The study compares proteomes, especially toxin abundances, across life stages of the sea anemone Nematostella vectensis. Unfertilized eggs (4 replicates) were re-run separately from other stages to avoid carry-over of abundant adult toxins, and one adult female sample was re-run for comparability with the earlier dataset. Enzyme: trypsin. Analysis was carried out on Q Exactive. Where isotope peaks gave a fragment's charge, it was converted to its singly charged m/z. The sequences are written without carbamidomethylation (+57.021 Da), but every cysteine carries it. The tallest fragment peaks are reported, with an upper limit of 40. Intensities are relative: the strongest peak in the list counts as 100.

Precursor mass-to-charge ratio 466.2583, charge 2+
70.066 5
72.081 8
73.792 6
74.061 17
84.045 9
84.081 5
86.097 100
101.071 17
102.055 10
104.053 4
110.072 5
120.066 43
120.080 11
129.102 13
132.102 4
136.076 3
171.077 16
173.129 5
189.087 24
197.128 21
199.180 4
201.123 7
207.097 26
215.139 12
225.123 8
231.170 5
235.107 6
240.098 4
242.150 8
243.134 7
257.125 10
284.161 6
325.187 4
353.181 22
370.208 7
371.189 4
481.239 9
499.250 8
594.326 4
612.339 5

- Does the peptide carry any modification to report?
  No, nothing to report.

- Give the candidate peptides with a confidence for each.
  ELQQILST - 0.99

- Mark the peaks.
  86.097 [imm(L/I)]; 120.066 [y1]; 207.097 [y2]; 189.087 [y2-H2O]; 353.181 [b3-H2O]; 101.071 [imm(Q)]; 74.061 [imm(T)]; 215.139 [a2]; 257.125 [internal QQ]; 102.055 [a1]; 84.045 [imm(E-H2O)]; 481.239 [b4-H2O]; 499.250 [b4]; 242.150 [internal LQ]; 225.123 [b2-H2O]; 370.208 [internal LQQ]; 243.134 [b2]; 201.123 [internal LS]; 612.339 [b5]; 173.129 [internal LS-CO]; 371.189 [b3]; 594.326 [b5-H2O]

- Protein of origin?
  Uncharacterized protein (NEMVEDRAFT_v1g243450, A7S7W7), residues 531 to 538.

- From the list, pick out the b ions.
  b2, b3, b4 and b5.

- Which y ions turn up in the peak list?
  y1 and y2.